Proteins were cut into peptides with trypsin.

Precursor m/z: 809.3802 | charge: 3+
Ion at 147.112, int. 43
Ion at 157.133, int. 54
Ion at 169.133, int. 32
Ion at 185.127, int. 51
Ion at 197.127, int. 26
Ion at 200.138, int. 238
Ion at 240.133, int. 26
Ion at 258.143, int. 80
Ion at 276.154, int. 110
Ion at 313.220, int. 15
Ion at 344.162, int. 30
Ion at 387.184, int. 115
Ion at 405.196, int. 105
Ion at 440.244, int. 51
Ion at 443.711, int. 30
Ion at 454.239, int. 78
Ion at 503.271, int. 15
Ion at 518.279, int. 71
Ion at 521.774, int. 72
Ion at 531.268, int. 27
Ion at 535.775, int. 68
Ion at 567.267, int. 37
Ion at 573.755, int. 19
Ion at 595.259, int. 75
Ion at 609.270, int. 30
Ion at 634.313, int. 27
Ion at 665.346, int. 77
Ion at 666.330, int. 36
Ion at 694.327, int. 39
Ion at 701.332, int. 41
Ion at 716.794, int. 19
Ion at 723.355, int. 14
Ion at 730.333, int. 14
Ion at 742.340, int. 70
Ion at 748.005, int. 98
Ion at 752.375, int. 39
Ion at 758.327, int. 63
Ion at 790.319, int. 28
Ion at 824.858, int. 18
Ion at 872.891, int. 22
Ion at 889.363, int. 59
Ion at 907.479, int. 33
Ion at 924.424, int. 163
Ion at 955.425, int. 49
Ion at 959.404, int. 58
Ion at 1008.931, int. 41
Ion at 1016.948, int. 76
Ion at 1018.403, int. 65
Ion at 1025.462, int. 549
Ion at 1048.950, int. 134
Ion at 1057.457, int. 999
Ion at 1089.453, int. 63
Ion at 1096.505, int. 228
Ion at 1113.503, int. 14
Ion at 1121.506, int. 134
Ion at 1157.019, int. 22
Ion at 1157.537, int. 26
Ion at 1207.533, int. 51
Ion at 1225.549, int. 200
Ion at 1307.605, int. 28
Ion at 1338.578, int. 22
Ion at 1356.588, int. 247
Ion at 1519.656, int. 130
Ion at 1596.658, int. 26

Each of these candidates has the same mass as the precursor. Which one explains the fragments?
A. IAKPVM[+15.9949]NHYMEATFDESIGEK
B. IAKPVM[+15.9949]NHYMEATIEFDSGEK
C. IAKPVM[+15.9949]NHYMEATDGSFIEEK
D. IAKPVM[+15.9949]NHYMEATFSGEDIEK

IAKPVM[+15.9949]NHYMEATDGSFIEEK, listed as C. Tally of matched b and y ions: 19 for A, 19 for B, 23 for C and 19 for D.

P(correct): 0.99
Annotated peaks: 147.112 y1; 157.133 a2; 185.127 b2; 197.127 b4-17^2; 200.138 internal-AK; 258.143 y2-18; 276.154 y2; 313.220 b3; 344.162 internal-PVM[+15.9949]; 387.184 y3-18; 405.196 y3; 454.239 b8^2; 518.279 y4; 535.775 b9^2; 595.259 internal-PVM[+15.9949]NH; 665.346 y5; 701.332 b12^2; 748.005 y19^3; 752.375 y6; 758.327 internal-PVM[+15.9949]NHY; 872.891 b16-17^2; 907.479 b8; 924.424 y8; 959.404 y16^2; 1008.931 y17^2; 1025.462 y9; 1048.950 y18-17^2; 1057.457 y18^2; 1096.505 y10; 1121.506 y19^2; 1157.019 y20^2; 1207.533 y11-18; 1225.549 y11; 1338.578 y12-18; 1356.588 y12; 1519.656 y13